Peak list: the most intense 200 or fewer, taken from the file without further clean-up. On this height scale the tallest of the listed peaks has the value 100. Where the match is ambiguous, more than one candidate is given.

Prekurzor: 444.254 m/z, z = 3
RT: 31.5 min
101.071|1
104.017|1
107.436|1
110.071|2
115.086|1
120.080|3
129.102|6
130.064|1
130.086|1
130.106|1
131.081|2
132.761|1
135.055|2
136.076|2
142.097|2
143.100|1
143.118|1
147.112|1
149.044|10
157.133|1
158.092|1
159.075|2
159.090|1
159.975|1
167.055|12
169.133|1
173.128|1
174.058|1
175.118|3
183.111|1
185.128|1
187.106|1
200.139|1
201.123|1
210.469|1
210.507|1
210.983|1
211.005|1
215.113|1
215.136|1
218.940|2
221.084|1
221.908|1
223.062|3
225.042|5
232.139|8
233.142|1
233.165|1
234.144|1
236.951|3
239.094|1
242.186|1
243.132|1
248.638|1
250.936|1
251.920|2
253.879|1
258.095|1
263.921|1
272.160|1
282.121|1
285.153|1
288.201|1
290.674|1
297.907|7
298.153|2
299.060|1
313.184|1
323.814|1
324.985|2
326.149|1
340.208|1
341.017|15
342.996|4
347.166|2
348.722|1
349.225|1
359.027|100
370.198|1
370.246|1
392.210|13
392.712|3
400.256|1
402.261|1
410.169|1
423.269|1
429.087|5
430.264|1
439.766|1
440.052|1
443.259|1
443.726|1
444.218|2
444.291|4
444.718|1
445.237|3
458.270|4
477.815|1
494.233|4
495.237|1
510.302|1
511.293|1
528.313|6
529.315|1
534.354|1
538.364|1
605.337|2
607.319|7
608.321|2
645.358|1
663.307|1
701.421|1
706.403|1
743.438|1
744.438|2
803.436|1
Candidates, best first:
* SALKQPVIFDGR (prob. 99%)
Formula: C60H99N17O17
Monoisotopic mass: 1329.7405 Da
Cleavages seen: 10 of 11
Order taken from the database: S1-A2
What each peak is:
* 101.071 = Imm-Q
* 120.080 = Imm-F
* 131.081 = a2
* 158.092 = y1-NH3
* 159.075 = b2
* 175.118 = y1
* 215.113 = y2-NH3
* 232.139 = y2
* 233.142 = y2+i
* 272.160 = b3
* 313.184 = b6²⁺
* 347.166 = y3
* 400.256 = b4
* 494.233 = y4
* 495.237 = y4+i
* 510.302 = b5-H2O
* 528.313 = b5
* 529.315 = b5+i
* 607.319 = y5
* 608.321 = y5+i
* 803.436 = y7

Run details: Digestion protease: trypsin. Spectra from Q Exactive HF.